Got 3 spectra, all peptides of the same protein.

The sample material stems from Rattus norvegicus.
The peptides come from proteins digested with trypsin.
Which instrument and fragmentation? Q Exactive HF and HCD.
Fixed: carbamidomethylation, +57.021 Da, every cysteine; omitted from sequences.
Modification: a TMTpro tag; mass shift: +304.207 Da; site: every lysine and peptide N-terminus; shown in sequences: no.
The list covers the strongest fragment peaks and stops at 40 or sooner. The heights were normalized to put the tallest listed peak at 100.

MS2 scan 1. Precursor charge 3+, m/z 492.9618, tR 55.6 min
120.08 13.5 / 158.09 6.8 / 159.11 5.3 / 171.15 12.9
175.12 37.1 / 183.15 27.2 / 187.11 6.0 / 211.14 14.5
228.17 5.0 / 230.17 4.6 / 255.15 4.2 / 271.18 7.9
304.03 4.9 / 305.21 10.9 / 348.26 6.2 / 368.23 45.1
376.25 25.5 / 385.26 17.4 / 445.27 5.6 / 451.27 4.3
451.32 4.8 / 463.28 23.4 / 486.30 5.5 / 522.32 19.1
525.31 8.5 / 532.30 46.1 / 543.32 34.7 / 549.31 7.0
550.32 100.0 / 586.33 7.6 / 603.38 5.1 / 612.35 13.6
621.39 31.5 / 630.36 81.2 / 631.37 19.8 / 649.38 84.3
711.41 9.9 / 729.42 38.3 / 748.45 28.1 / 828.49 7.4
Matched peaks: 158.09 y1-NH3, 159.11 internal SV-CO, 175.12 y1, 183.15 internal PI-CO, 187.11 internal SV, 211.14 internal PI, 271.18 y2-NH3, 305.21 intact tag, 348.26 a1, 368.23 y3-NH3, 376.25 b1, 385.26 y3, 445.27 b2-H2O, 463.28 b2, 486.30 y4, 522.32 a3, 525.31 y5-H2O, 532.30 b3-H2O, 543.32 y5, 550.32 b3, 612.35 y6-H2O, 621.39 a4, 630.36 y6, 631.37 b4-H2O, 649.38 b4, 711.41 y7-H2O, 729.42 y7, 748.45 b5, 828.49 y8
Top hit: ASSVVVSGTPIR (near certain, 99%)

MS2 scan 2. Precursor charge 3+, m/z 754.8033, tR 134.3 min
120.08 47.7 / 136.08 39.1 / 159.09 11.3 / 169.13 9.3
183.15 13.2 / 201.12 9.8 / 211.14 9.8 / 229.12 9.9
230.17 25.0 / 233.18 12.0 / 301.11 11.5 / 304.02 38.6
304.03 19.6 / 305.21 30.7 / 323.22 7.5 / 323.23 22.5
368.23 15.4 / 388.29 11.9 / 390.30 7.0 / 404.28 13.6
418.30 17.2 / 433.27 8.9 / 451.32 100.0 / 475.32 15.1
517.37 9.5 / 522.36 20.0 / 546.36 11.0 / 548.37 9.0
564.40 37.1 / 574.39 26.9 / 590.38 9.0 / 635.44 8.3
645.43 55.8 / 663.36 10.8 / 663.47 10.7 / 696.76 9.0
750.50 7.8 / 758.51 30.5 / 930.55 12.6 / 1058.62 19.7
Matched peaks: 201.12 internal LS, 229.12 internal LD, 301.11 internal GDQ, 305.21 intact tag, 390.30 a1, 418.30 b1, 451.32 y1, 475.32 b2, 546.36 y7²⁺, 564.40 y2, 574.39 b3, 645.43 b4, 663.47 y3, 750.50 y4, 758.51 b5, 930.55 b7, 1058.62 b8
Top hit: IGVAIGDQILDLSVIK (near certain, 99%)

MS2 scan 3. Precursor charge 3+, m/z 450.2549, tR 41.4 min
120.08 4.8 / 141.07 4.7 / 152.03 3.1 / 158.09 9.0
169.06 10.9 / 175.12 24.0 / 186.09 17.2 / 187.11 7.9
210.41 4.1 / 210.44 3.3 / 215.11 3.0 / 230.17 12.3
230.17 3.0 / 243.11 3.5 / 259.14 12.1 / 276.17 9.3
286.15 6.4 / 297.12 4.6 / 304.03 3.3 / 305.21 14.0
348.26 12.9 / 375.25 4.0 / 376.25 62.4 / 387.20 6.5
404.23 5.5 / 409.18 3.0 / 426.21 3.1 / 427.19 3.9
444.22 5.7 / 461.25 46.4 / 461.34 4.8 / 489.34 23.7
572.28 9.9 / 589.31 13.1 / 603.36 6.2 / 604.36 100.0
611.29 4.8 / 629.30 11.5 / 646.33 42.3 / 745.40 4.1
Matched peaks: 158.09 y1-NH3, 175.12 y1, 186.09 internal GQ, 243.11 internal GQG, 259.14 y2-NH3, 276.17 y2, 286.15 y5-H2O²⁺, 305.21 intact tag, 348.26 a1, 376.25 b1, 387.20 y3-NH3, 404.23 y3, 444.22 y4-NH3, 461.25 y4, 461.34 a2, 489.34 b2, 572.28 y5-NH3, 589.31 y5, 604.36 b3, 629.30 y6-NH3, 646.33 y6, 745.40 y7
Top hit: AIDVGQGQTR (near certain, 99%)

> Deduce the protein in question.
Fumarylacetoacetase (Fah, P25093).

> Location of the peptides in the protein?
IGVAIGDQILDLSVIK (32-47), ASSVVVSGTPIR (163-174), AIDVGQGQTR (372-381).

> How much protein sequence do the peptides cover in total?
Covered: 38 of 419 residues = 9%.